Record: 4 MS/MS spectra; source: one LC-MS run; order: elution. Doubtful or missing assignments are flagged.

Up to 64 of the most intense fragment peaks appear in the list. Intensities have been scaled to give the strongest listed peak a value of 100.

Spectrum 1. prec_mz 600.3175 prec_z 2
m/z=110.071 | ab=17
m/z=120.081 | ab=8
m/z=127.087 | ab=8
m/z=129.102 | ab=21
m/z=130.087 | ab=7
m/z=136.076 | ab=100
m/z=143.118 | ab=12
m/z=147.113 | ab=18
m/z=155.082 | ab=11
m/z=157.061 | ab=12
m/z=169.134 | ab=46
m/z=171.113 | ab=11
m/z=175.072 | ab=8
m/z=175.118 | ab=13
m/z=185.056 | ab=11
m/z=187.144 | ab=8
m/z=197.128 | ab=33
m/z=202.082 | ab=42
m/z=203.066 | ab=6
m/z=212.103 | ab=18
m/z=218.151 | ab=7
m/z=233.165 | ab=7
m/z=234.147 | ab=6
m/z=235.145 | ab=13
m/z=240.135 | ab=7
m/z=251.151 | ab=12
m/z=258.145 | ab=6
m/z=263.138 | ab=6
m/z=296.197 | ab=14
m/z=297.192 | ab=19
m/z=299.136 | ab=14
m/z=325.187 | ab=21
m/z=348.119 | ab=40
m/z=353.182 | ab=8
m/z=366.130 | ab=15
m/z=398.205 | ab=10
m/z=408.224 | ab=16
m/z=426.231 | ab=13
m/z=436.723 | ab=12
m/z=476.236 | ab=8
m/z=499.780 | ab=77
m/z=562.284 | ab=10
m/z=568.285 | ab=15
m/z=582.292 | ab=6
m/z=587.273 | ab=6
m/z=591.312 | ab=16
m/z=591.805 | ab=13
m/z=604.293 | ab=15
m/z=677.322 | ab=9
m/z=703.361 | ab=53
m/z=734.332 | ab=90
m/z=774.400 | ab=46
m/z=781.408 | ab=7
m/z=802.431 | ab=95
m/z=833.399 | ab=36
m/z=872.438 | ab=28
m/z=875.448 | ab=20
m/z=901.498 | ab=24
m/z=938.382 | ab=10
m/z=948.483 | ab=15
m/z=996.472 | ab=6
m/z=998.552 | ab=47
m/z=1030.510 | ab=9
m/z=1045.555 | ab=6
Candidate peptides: {"SNPVVVQEEAK": "99%"}
Elemental formula: C51H86N14O19
Intensity explained: 38%
Cleavages seen: 8 of 10
Neutral mass: 1198.620 Da
Labelled peaks:
m/z=110.071 | ab=17 | id=unassigned
m/z=120.081 | ab=8 | id=unassigned
m/z=127.087 | ab=8 | id=unassigned
m/z=129.102 | ab=21 | id=y1-H2O
m/z=130.087 | ab=7 | id=y1-NH3
m/z=136.076 | ab=100 | id=unassigned
m/z=143.118 | ab=12 | id=unassigned
m/z=147.113 | ab=18 | id=y1
m/z=155.082 | ab=11 | id=unassigned
m/z=157.061 | ab=12 | id=unassigned
m/z=169.134 | ab=46 | id=unassigned
m/z=171.113 | ab=11 | id=unassigned
m/z=175.072 | ab=8 | id=unassigned
m/z=175.118 | ab=13 | id=unassigned
m/z=185.056 | ab=11 | id=b2-NH3
m/z=187.144 | ab=8 | id=unassigned
m/z=197.128 | ab=33 | id=unassigned
m/z=202.082 | ab=42 | id=b2
m/z=203.066 | ab=6 | id=unassigned
m/z=212.103 | ab=18 | id=unassigned
m/z=218.151 | ab=7 | id=y2
m/z=233.165 | ab=7 | id=unassigned
m/z=234.147 | ab=6 | id=unassigned
m/z=235.145 | ab=13 | id=unassigned
m/z=240.135 | ab=7 | id=unassigned
m/z=251.151 | ab=12 | id=unassigned
m/z=258.145 | ab=6 | id=unassigned
m/z=263.138 | ab=6 | id=unassigned
m/z=296.197 | ab=14 | id=int. PVV
m/z=297.192 | ab=19 | id=unassigned
m/z=299.136 | ab=14 | id=b3
m/z=325.187 | ab=21 | id=unassigned
m/z=348.119 | ab=40 | id=unassigned
m/z=353.182 | ab=8 | id=unassigned
m/z=366.130 | ab=15 | id=unassigned
m/z=398.205 | ab=10 | id=b4
m/z=408.224 | ab=16 | id=unassigned
m/z=426.231 | ab=13 | id=unassigned
m/z=436.723 | ab=12 | id=unassigned
m/z=476.236 | ab=8 | id=y4
m/z=499.780 | ab=77 | id=y9^2+
m/z=562.284 | ab=10 | id=unassigned
m/z=568.285 | ab=15 | id=unassigned
m/z=582.292 | ab=6 | id=unassigned
m/z=587.273 | ab=6 | id=y5-NH3
m/z=591.312 | ab=16 | id=precursor-H2O^2+
m/z=591.805 | ab=13 | id=precursor-NH3^2+
m/z=604.293 | ab=15 | id=y5
m/z=677.322 | ab=9 | id=unassigned
m/z=703.361 | ab=53 | id=y6
m/z=734.332 | ab=90 | id=unassigned
m/z=774.400 | ab=46 | id=unassigned
m/z=781.408 | ab=7 | id=unassigned
m/z=802.431 | ab=95 | id=y7
m/z=833.399 | ab=36 | id=unassigned
m/z=872.438 | ab=28 | id=unassigned
m/z=875.448 | ab=20 | id=unassigned
m/z=901.498 | ab=24 | id=y8
m/z=938.382 | ab=10 | id=unassigned
m/z=948.483 | ab=15 | id=unassigned
m/z=996.472 | ab=6 | id=unassigned
m/z=998.552 | ab=47 | id=y9
m/z=1030.510 | ab=9 | id=unassigned
m/z=1045.555 | ab=6 | id=unassigned

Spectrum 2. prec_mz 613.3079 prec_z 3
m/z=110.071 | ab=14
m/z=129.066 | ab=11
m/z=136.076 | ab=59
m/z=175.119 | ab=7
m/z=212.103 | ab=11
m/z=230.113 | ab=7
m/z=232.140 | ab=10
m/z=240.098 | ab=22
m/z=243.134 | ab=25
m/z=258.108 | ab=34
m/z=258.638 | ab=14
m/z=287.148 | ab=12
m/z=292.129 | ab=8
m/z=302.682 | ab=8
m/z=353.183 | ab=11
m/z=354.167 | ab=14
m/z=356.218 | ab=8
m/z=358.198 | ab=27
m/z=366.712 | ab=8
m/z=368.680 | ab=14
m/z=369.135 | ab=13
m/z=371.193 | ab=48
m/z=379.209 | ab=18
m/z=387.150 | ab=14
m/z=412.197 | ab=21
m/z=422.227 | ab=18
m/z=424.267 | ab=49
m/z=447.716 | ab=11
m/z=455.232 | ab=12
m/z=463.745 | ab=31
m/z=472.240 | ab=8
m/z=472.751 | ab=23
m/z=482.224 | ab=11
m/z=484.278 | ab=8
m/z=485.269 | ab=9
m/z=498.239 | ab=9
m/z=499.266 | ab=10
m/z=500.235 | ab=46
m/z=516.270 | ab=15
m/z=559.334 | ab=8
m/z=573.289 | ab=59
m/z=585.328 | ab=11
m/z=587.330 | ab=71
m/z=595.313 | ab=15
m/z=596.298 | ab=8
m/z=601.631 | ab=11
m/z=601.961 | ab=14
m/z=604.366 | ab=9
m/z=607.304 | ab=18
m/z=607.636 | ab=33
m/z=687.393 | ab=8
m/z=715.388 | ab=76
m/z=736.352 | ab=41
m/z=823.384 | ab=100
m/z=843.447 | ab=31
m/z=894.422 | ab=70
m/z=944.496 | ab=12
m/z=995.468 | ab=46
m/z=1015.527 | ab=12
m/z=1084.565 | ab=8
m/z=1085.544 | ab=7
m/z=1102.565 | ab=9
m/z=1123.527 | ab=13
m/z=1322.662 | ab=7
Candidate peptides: {"(+57.02)-RPIYQQTASYGHFGR": "70%", "anything else": "30%"}
Neutral mass: 1836.902 Da
Labelled peaks:
m/z=110.071 | ab=14 | id=imm. H
m/z=129.066 | ab=11 | id=unassigned
m/z=136.076 | ab=59 | id=imm. Y
m/z=175.119 | ab=7 | id=y1
m/z=212.103 | ab=11 | id=int. QT-H2O
m/z=230.113 | ab=7 | id=int. QT
m/z=232.140 | ab=10 | id=y2
m/z=240.098 | ab=22 | id=unassigned
m/z=243.134 | ab=25 | id=unassigned
m/z=258.108 | ab=34 | id=unassigned
m/z=258.638 | ab=14 | id=y4^2+
m/z=287.148 | ab=12 | id=y5^2+
m/z=292.129 | ab=8 | id=int. YQ
m/z=302.682 | ab=8 | id=unassigned
m/z=353.183 | ab=11 | id=unassigned
m/z=354.167 | ab=14 | id=unassigned
m/z=356.218 | ab=8 | id=unassigned
m/z=358.198 | ab=27 | id=b5^2+
m/z=366.712 | ab=8 | id=unassigned
m/z=368.680 | ab=14 | id=y6^2+
m/z=369.135 | ab=13 | id=unassigned
m/z=371.193 | ab=48 | id=unassigned
m/z=379.209 | ab=18 | id=y3
m/z=387.150 | ab=14 | id=unassigned
m/z=412.197 | ab=21 | id=y7^2+
m/z=422.227 | ab=18 | id=b6^2+
m/z=424.267 | ab=49 | id=b3
m/z=447.716 | ab=11 | id=y8^2+
m/z=455.232 | ab=12 | id=unassigned
m/z=463.745 | ab=31 | id=b7-H2O^2+
m/z=472.240 | ab=8 | id=unassigned
m/z=472.751 | ab=23 | id=b7^2+
m/z=482.224 | ab=11 | id=unassigned
m/z=484.278 | ab=8 | id=unassigned
m/z=485.269 | ab=9 | id=unassigned
m/z=498.239 | ab=9 | id=y9^2+
m/z=499.266 | ab=10 | id=b8-H2O^2+
m/z=500.235 | ab=46 | id=unassigned
m/z=516.270 | ab=15 | id=y4
m/z=559.334 | ab=8 | id=a4
m/z=573.289 | ab=59 | id=y5
m/z=585.328 | ab=11 | id=unassigned
m/z=587.330 | ab=71 | id=b4
m/z=595.313 | ab=15 | id=unassigned
m/z=596.298 | ab=8 | id=unassigned
m/z=601.631 | ab=11 | id=unassigned
m/z=601.961 | ab=14 | id=unassigned
m/z=604.366 | ab=9 | id=unassigned
m/z=607.304 | ab=18 | id=precursor-H2O^3+
m/z=607.636 | ab=33 | id=precursor-NH3^3+
m/z=687.393 | ab=8 | id=a5
m/z=715.388 | ab=76 | id=b5
m/z=736.352 | ab=41 | id=y6
m/z=823.384 | ab=100 | id=y7
m/z=843.447 | ab=31 | id=b6
m/z=894.422 | ab=70 | id=y8
m/z=944.496 | ab=12 | id=b7
m/z=995.468 | ab=46 | id=y9
m/z=1015.527 | ab=12 | id=b8
m/z=1084.565 | ab=8 | id=unassigned
m/z=1085.544 | ab=7 | id=b9-NH3
m/z=1102.565 | ab=9 | id=b9
m/z=1123.527 | ab=13 | id=y10
m/z=1322.662 | ab=7 | id=unassigned

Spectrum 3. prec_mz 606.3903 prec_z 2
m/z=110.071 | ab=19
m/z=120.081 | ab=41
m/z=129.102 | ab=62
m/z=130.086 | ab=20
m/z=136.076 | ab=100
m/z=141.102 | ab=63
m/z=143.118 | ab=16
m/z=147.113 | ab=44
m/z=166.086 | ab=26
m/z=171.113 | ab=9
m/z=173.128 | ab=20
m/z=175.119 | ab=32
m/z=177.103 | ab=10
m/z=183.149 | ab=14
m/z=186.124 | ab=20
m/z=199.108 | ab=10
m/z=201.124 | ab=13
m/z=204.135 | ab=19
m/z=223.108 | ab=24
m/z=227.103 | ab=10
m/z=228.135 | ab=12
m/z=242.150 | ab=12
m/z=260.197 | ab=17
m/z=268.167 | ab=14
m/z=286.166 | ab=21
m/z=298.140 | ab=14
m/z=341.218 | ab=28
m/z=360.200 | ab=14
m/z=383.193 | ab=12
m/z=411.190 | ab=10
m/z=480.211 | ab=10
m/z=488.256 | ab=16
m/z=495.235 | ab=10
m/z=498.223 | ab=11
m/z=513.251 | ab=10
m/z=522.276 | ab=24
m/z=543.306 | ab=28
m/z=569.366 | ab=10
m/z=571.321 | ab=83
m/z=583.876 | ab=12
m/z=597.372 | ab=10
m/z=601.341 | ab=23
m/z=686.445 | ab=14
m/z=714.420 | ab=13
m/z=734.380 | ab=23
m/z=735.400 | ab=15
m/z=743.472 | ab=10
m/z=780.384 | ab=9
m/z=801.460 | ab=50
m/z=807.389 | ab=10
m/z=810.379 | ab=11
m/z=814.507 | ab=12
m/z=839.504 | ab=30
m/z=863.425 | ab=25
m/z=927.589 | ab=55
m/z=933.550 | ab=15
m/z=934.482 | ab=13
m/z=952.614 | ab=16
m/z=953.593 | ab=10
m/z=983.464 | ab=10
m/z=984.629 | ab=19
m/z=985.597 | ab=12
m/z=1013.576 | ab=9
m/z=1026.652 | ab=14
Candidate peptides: {"(+57.02)-KVLQALELLK": "60%", "K(+57.02)VLQALELLK": "30%"}
The fragments leave the site open.
Neutral mass: 1210.766 Da
Labelled peaks under the best match:
m/z=110.071 | ab=19 | id=unassigned
m/z=120.081 | ab=41 | id=unassigned
m/z=129.102 | ab=62 | id=y1-H2O
m/z=130.086 | ab=20 | id=y1-NH3
m/z=136.076 | ab=100 | id=unassigned
m/z=141.102 | ab=63 | id=unassigned
m/z=143.118 | ab=16 | id=unassigned
m/z=147.113 | ab=44 | id=y1
m/z=166.086 | ab=26 | id=unassigned
m/z=171.113 | ab=9 | id=unassigned
m/z=173.128 | ab=20 | id=unassigned
m/z=175.119 | ab=32 | id=unassigned
m/z=177.103 | ab=10 | id=unassigned
m/z=183.149 | ab=14 | id=unassigned
m/z=186.124 | ab=20 | id=b1
m/z=199.108 | ab=10 | id=unassigned
m/z=201.124 | ab=13 | id=unassigned
m/z=204.135 | ab=19 | id=unassigned
m/z=223.108 | ab=24 | id=unassigned
m/z=227.103 | ab=10 | id=unassigned
m/z=228.135 | ab=12 | id=unassigned
m/z=242.150 | ab=12 | id=unassigned
m/z=260.197 | ab=17 | id=y2
m/z=268.167 | ab=14 | id=b2-NH3
m/z=286.166 | ab=21 | id=unassigned
m/z=298.140 | ab=14 | id=unassigned
m/z=341.218 | ab=28 | id=unassigned
m/z=360.200 | ab=14 | id=unassigned
m/z=383.193 | ab=12 | id=unassigned
m/z=411.190 | ab=10 | id=unassigned
m/z=480.211 | ab=10 | id=unassigned
m/z=488.256 | ab=16 | id=unassigned
m/z=495.235 | ab=10 | id=unassigned
m/z=498.223 | ab=11 | id=unassigned
m/z=513.251 | ab=10 | id=unassigned
m/z=522.276 | ab=24 | id=unassigned
m/z=543.306 | ab=28 | id=unassigned
m/z=569.366 | ab=10 | id=unassigned
m/z=571.321 | ab=83 | id=unassigned
m/z=583.876 | ab=12 | id=unassigned
m/z=597.372 | ab=10 | id=b5
m/z=601.341 | ab=23 | id=unassigned
m/z=686.445 | ab=14 | id=y6
m/z=714.420 | ab=13 | id=unassigned
m/z=734.380 | ab=23 | id=unassigned
m/z=735.400 | ab=15 | id=unassigned
m/z=743.472 | ab=10 | id=unassigned
m/z=780.384 | ab=9 | id=unassigned
m/z=801.460 | ab=50 | id=unassigned
m/z=807.389 | ab=10 | id=unassigned
m/z=810.379 | ab=11 | id=unassigned
m/z=814.507 | ab=12 | id=y7
m/z=839.504 | ab=30 | id=b7
m/z=863.425 | ab=25 | id=unassigned
m/z=927.589 | ab=55 | id=y8
m/z=933.550 | ab=15 | id=unassigned
m/z=934.482 | ab=13 | id=unassigned
m/z=952.614 | ab=16 | id=unassigned
m/z=953.593 | ab=10 | id=unassigned
m/z=983.464 | ab=10 | id=unassigned
m/z=984.629 | ab=19 | id=unassigned
m/z=985.597 | ab=12 | id=unassigned
m/z=1013.576 | ab=9 | id=unassigned
m/z=1026.652 | ab=14 | id=y9

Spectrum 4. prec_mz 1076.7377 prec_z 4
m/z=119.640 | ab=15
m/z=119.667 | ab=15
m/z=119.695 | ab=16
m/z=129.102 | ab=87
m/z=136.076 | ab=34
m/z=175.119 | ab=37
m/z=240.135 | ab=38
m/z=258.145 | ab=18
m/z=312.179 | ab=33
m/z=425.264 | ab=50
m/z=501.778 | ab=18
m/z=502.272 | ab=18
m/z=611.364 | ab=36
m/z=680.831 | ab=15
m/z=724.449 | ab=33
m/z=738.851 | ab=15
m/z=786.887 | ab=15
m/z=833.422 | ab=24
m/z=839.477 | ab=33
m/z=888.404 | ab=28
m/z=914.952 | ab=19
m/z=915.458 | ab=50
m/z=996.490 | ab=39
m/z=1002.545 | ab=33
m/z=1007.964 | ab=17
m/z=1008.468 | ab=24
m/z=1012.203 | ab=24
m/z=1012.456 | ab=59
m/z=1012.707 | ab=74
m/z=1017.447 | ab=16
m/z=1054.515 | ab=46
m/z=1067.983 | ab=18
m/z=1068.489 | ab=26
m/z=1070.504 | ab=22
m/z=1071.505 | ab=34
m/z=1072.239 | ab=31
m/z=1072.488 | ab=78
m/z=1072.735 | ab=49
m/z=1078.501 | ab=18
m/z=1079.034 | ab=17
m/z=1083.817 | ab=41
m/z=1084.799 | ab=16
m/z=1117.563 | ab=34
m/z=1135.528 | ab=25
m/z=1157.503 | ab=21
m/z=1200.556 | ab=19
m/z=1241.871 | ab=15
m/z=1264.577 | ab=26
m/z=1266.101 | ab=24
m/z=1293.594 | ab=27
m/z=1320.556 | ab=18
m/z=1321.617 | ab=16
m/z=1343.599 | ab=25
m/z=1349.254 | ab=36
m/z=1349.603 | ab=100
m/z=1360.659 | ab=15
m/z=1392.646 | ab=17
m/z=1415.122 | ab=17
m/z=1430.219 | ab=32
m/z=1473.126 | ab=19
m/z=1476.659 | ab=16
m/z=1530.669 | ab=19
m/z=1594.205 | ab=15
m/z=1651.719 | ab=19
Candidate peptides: {"KEPLLQDDDIRDNIYYYDEEGGGEDDQDYDLSVLHR via the M+1 peak": "90%"}
Elemental formula: C185H272N48O71
Intensity explained: 60%
Cleavages seen: 17 of 35
Neutral mass: 4302.922 Da (M+1 peak)
Labelled peaks:
m/z=119.640 | ab=15 | id=unassigned
m/z=119.667 | ab=15 | id=unassigned
m/z=119.695 | ab=16 | id=unassigned
m/z=129.102 | ab=87 | id=unassigned
m/z=136.076 | ab=34 | id=imm. Y
m/z=175.119 | ab=37 | id=y1
m/z=240.135 | ab=38 | id=b2-H2O
m/z=258.145 | ab=18 | id=b2
m/z=312.179 | ab=33 | id=y2
m/z=425.264 | ab=50 | id=y3
m/z=501.778 | ab=18 | id=y8^2+
m/z=502.272 | ab=18 | id=unassigned
m/z=611.364 | ab=36 | id=y5
m/z=680.831 | ab=15 | id=y11^2+
m/z=724.449 | ab=33 | id=y6
m/z=738.851 | ab=15 | id=unassigned
m/z=786.887 | ab=15 | id=unassigned
m/z=833.422 | ab=24 | id=b14^2+
m/z=839.477 | ab=33 | id=y7
m/z=888.404 | ab=28 | id=y16^2+
m/z=914.952 | ab=19 | id=b15^2+
m/z=915.458 | ab=50 | id=b15^2+ isotope
m/z=996.490 | ab=39 | id=b16^2+
m/z=1002.545 | ab=33 | id=y8
m/z=1007.964 | ab=17 | id=unassigned
m/z=1008.468 | ab=24 | id=unassigned
m/z=1012.203 | ab=24 | id=y34^4+
m/z=1012.456 | ab=59 | id=y34^4+ isotope
m/z=1012.707 | ab=74 | id=y34^4+ 2nd isotope
m/z=1017.447 | ab=16 | id=y18^2+
m/z=1054.515 | ab=46 | id=b9
m/z=1067.983 | ab=18 | id=unassigned
m/z=1068.489 | ab=26 | id=unassigned
m/z=1070.504 | ab=22 | id=unassigned
m/z=1071.505 | ab=34 | id=unassigned
m/z=1072.239 | ab=31 | id=precursor-NH3^4+
m/z=1072.488 | ab=78 | id=precursor-NH3^4+ isotope
m/z=1072.735 | ab=49 | id=precursor-NH3^4+ 2nd isotope
m/z=1078.501 | ab=18 | id=unassigned
m/z=1079.034 | ab=17 | id=unassigned
m/z=1083.817 | ab=41 | id=y27^3+
m/z=1084.799 | ab=16 | id=unassigned
m/z=1117.563 | ab=34 | id=y9
m/z=1135.528 | ab=25 | id=b18^2+
m/z=1157.503 | ab=21 | id=unassigned
m/z=1200.556 | ab=19 | id=unassigned
m/z=1241.871 | ab=15 | id=unassigned
m/z=1264.577 | ab=26 | id=b20^2+
m/z=1266.101 | ab=24 | id=unassigned
m/z=1293.594 | ab=27 | id=unassigned
m/z=1320.556 | ab=18 | id=unassigned
m/z=1321.617 | ab=16 | id=b22^2+
m/z=1343.599 | ab=25 | id=y11-NH3
m/z=1349.254 | ab=36 | id=y34^3+
m/z=1349.603 | ab=100 | id=unassigned
m/z=1360.659 | ab=15 | id=y11
m/z=1392.646 | ab=17 | id=unassigned
m/z=1415.122 | ab=17 | id=unassigned
m/z=1430.219 | ab=32 | id=unassigned
m/z=1473.126 | ab=19 | id=unassigned
m/z=1476.659 | ab=16 | id=unassigned
m/z=1530.669 | ab=19 | id=unassigned
m/z=1594.205 | ab=15 | id=unassigned
m/z=1651.719 | ab=19 | id=unassigned

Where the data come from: Source species: Scophthalmus maximus. Experimental condition: material: liver lipid droplets; time: 48 hours post-injection; treatment: PBS injection (control). Proteins were cut into peptides with trypsin. Instrument = Q Exactive HF; fragmentation = HCD.